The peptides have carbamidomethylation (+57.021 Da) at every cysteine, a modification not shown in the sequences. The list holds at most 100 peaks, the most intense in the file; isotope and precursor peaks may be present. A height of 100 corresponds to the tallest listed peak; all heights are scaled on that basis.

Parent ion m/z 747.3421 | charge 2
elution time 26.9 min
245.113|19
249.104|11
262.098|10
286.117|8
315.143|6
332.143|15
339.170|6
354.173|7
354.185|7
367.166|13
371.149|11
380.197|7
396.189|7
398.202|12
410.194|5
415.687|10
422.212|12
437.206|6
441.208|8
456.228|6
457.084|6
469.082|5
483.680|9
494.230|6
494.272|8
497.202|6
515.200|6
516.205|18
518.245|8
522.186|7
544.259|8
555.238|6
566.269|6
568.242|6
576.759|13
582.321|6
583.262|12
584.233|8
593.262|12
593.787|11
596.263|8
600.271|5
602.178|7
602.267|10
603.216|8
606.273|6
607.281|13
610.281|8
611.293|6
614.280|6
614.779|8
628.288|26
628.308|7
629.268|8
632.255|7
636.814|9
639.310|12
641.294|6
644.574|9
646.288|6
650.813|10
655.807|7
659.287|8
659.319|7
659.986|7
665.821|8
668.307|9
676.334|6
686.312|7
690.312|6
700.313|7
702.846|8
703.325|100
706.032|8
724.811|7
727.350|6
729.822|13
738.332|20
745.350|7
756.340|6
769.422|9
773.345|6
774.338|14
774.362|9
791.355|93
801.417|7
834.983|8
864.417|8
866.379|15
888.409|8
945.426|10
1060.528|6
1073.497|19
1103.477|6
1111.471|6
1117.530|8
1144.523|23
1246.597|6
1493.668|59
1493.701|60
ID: DPSGASLYPGQATTE
Reliability: 99%
Mods: none | Elemental formula: C63H96N16O26 | Error: +1.0 ppm | Explained intensity: 37% | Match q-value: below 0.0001 | Protein match: N-formylglutamate deformylase (CCNA_01009, A0A0H3C694) | Protein's organism: Caulobacter vibrioides | Peptide ends: one end was not made by the enzyme | Residues the ladder does not order: D1-S6, T14-E15
Ions assigned: 249.104 = y2, 332.143 = y3-H2O, 497.202 = b6-H2O, 515.200 = b6, 606.273 = y6, 610.281 = b7-H2O, 628.288 = b7, 703.325 = y7, 738.332 = prec-H2O^2+, 773.345 = b8-H2O, 791.355 = b8, 866.379 = y8, 888.409 = b9, 945.426 = b10, 1073.497 = b11, 1144.523 = b12, 1493.668 = prec

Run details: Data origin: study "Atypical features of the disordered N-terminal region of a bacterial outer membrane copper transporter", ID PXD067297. The analysed material came from Caulobacter vibrioides NA1000. Digestion enzyme: trypsin. Acquisition was done on timsTOF Pro.